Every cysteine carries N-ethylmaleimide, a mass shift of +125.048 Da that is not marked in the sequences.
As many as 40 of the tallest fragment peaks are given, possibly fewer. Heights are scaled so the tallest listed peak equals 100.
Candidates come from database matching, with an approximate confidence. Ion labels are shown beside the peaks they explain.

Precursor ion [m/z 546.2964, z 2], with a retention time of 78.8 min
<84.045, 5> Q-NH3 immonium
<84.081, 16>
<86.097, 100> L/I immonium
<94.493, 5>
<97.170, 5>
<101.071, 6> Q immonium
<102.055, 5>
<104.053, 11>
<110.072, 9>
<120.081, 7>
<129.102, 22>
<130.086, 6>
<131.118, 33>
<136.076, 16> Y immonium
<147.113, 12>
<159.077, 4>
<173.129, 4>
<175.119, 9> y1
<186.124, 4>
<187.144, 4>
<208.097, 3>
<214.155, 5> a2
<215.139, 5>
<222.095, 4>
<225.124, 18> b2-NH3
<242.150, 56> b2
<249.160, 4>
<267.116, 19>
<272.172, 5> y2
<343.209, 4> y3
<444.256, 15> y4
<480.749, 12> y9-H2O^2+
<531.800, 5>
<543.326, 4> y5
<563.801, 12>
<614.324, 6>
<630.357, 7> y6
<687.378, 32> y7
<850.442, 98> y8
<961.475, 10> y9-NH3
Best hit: LQYGSVTAPR
Match confidence: confident
Also possible: none in contention
Modifications: none
Molecular formula: C48H78N14O15
Calculated mass: 1090.5771 Da
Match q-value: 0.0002
Protein match: Protein associated with topo II related - 1, isoform A (Patr-1, Q9VEN9)
Residues: 632-641
Species: Drosophila melanogaster
Measured neutral mass: 1090.578 Da

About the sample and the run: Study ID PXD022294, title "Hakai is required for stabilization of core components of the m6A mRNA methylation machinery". The sample was sourced from Drosophila melanogaster. Conditions of this sample: strain: S2R+; material: cells; genotype: control knockdown (lacZ dsRNA). The peptides come from proteins digested with trypsin. Instrument: Q Exactive Plus (fragmentation by HCD).